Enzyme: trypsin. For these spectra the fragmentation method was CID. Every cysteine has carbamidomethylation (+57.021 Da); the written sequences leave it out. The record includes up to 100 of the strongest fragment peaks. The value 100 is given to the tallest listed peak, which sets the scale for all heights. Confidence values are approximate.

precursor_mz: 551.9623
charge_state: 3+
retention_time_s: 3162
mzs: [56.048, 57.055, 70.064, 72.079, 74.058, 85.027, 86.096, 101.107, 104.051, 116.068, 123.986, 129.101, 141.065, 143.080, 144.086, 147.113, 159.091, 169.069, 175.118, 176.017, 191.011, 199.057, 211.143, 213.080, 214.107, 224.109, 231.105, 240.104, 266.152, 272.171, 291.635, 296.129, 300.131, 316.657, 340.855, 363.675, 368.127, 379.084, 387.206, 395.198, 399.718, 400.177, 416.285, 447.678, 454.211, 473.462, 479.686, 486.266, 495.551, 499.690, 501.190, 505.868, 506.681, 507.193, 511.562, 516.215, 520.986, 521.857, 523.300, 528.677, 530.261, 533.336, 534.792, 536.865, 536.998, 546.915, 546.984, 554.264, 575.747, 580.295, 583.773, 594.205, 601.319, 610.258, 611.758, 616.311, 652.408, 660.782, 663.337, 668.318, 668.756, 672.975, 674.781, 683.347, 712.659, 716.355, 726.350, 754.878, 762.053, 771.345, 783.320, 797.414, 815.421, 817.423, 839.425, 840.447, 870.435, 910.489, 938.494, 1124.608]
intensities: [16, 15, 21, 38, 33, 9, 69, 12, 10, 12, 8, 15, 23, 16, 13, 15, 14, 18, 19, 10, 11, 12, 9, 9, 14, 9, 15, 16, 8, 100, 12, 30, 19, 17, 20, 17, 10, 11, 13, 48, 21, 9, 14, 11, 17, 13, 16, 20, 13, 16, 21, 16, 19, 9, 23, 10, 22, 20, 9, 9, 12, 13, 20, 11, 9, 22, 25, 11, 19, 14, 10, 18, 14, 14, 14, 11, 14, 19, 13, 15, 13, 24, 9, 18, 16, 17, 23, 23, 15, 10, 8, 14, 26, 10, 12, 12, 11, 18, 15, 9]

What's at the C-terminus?
The residue is arginine (R).

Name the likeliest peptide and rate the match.
AAGQNANVIVTEVDPR
Posterior probability: 99%

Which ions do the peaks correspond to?
- 70.064: imm. P
- 72.079: imm. V
- 86.096: imm. L/I
- 143.080: b2
- 175.118: y1
- 272.171: y2
- 300.131: internal GQN
- 486.266: y4
- 610.258: b7-17
- 716.355: y6
- 726.350: b8
- 797.414: y7-18
- 815.421: y7
- 839.425: b9
- 910.489: y8-18
- 938.494: b10